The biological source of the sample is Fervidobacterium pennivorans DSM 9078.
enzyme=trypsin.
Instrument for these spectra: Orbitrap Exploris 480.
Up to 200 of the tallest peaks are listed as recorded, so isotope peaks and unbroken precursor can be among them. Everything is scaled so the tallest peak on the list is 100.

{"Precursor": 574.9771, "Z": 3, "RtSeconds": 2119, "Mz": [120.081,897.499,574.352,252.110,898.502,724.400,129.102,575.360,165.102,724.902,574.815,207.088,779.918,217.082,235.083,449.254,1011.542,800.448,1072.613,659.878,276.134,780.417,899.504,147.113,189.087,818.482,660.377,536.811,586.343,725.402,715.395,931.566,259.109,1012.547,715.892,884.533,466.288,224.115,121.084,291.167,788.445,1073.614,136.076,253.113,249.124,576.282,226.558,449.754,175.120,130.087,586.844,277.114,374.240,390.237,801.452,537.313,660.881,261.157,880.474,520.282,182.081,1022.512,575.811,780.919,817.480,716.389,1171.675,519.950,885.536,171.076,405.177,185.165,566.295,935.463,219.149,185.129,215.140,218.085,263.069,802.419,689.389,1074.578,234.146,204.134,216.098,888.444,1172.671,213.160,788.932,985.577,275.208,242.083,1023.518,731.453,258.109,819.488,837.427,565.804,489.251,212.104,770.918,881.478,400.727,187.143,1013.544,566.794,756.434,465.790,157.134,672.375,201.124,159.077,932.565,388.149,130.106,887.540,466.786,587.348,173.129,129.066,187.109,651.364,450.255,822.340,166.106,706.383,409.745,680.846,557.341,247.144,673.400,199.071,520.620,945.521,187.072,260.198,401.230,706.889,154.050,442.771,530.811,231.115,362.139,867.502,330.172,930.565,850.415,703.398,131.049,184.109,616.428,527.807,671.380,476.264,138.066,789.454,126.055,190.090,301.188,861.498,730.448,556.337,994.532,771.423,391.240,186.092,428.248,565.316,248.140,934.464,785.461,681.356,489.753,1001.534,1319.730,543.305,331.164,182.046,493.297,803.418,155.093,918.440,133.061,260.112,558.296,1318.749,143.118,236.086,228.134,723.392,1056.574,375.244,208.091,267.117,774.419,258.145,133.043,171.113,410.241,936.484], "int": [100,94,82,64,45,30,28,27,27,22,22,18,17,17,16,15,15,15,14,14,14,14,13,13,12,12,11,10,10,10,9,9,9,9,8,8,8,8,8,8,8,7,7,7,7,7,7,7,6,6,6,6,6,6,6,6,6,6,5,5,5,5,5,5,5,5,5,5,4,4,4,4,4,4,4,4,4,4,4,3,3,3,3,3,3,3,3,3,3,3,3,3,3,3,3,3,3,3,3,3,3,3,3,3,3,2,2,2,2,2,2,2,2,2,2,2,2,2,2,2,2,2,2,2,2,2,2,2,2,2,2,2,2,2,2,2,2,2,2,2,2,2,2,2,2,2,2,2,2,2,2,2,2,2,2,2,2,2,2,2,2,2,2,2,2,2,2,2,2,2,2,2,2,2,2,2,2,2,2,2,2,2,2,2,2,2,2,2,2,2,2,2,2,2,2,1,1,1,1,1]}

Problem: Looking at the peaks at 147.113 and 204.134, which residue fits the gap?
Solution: It works out to 57.021, which fits glycine (G) (residue mass 57.021).

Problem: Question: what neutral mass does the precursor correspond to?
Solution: Mass (neutral) 1721.909 Da, computed as (m/z − 1.00728) × 3.

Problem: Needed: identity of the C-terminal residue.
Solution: Lysine [K].

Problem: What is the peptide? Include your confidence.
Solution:
1. FQEFVSTPRKELGGK	0.99

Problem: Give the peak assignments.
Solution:
120.081  immonium F
121.084  immonium F iso1
129.102  y1-H2O
130.087  y1-NH3
130.106  y1-H2O iso1
147.113  y1
187.109  y2-NH3
204.134  y2
228.134  internal LGG
248.140  a2
259.109  b2-NH3
260.112  b2-NH3 iso1
261.157  y3
276.134  b2
374.240  y4
375.244  y4 iso1
388.149  b3-NH3
405.177  b3
428.248  internal KELG
442.771  y8++
493.297  y9++
527.807  y10-H2O++
536.811  y10++
537.313  y10++ iso1
586.343  y11++
586.844  y11++ iso1
587.348  y11++ iso2
651.364  y12-NH3++
659.878  y12++
660.377  y12++ iso1
660.881  y12++ iso2
715.395  y13-H2O++
715.892  y13-H2O++ iso1
716.389  y13-H2O++ iso2
724.400  y13++
724.902  y13++ iso1
725.402  y13++ iso2
867.502  y8-NH3
884.533  y8
885.536  y8 iso1
918.440  b8-H2O
985.577  y9
1072.613  y10
1073.614  y10 iso1
1171.675  y11
1172.671  y11 iso1
1318.749  y12

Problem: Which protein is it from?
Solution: ABC-type dipeptide transport system, periplasmic component (Ferpe_0761, H9UBI5), residues 529 to 543.

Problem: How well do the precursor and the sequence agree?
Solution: Theoretical m/z = 574.9773, thus error = -0.3 ppm.

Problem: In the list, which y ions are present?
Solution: y1, y2, y3, y4, y8, y9, y10, y11, y12 and y13.

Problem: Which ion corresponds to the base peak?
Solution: mz=120.081; ion=immonium F; description=the immonium ion of phenylalanine